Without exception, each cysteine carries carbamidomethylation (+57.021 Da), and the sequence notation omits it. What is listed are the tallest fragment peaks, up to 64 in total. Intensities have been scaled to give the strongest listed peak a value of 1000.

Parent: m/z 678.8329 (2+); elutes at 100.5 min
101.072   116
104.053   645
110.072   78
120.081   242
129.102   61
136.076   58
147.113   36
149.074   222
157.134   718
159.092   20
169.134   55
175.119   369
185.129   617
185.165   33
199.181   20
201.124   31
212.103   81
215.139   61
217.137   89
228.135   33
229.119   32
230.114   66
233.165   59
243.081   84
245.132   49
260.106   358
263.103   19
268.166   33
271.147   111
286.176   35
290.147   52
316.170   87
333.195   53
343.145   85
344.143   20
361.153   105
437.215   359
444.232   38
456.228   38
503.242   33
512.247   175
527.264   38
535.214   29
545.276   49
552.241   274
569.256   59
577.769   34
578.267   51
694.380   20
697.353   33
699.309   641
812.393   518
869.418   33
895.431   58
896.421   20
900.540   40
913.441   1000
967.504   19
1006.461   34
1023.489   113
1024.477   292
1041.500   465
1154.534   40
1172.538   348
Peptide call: ALMQTLFDFDR - 0.99
PTMs: none
Molecular formula: C61H93N15O18S
Theoretical neutral mass: 1355.6544 Da
Error: -2.3 ppm
Matched intensity: 86%
Backbone bonds with an ion: 9 of 10
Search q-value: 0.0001
Fragment annotation:
913.44 y_7
157.13 a_2
104.05 immonium M
699.31 y_5
185.13 b_2
812.39 y_6
1041.50 y_8
175.12 y_1
437.22 y_3
260.11 internal-MQ
1172.54 y_9
1024.48 y_8-NH3
552.24 y_4
120.08 immonium F
512.25 y_8-H2O²⁺
101.07 immonium Q
1023.49 y_8-H2O
361.15 internal-MQT
217.14 internal-LM-CO
316.17 b_3
343.15 internal-MQT-H2O
212.10 internal-QT-H2O
230.11 internal-QT
215.14 internal-TL
895.43 y_7-H2O
290.15 y_2
578.27 y_9-NH3²⁺
545.28 b_5
245.13 internal-LM
1154.53 y_9-H2O
527.26 b_5-H2O
444.23 b_4
577.77 y_9-H2O²⁺
535.21 y_4-NH3
896.42 y_7-NH3
263.10 internal-FD

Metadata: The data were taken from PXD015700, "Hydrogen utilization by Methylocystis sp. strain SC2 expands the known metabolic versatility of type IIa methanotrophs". The specimen is from Methylocystis hydrogenophila. Sample conditions: strain: SC2; material: cells. Protease used: trypsin. The data come from Q Exactive.